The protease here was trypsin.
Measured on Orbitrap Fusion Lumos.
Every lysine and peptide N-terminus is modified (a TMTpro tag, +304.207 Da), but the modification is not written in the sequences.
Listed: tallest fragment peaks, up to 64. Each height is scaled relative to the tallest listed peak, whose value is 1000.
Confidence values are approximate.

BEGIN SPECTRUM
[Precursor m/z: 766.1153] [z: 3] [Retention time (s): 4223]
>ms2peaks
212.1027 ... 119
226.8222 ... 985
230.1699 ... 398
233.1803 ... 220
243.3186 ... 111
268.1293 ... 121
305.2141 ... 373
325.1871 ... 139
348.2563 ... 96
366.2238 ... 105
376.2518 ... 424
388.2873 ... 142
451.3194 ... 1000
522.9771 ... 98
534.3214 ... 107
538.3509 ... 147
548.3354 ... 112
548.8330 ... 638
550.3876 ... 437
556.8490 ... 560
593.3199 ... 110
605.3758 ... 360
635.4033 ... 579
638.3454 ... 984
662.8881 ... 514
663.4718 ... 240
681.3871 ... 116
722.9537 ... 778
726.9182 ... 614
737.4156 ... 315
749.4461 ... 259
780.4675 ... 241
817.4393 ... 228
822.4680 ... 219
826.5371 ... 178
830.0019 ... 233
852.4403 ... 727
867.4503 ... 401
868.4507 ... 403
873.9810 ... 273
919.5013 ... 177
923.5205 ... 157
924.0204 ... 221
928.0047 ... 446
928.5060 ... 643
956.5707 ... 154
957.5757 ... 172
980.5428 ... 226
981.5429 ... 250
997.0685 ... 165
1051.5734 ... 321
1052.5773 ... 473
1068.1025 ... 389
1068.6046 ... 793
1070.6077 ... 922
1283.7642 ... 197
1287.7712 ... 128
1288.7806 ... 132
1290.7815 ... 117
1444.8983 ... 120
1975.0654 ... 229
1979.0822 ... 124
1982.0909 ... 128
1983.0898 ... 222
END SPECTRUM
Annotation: 451.32 y1, 638.35 b3, 722.95 y7 2+, 852.44 b5, 550.39 y2, 376.25 b1, 305.21 intact tag, 737.42 b4, 873.98 b10 2+, 780.47 y8 2+, 663.47 y3, 830.00 y9 2+, 817.44 b9 2+, 924.02 b11 2+ isotope, 826.54 y4, 923.52 b11 2+, 1444.90 y7, 348.26 a1
ID: AFDVN(deam)GKEYIVK
Estimated confidence: firm
Mods: deamidation on N5
Elemental formula: C88[13C]21H173N17[15N]6O29
Theoretical neutral mass: 2295.3296 Da
Protein: Peptide deformylase (def, Q6MJL6)
Protein's organism: Bdellovibrio bacteriovorus
Observed mass: 2295.324 Da
Residues the ladder does not order: F2-D3, G6-E8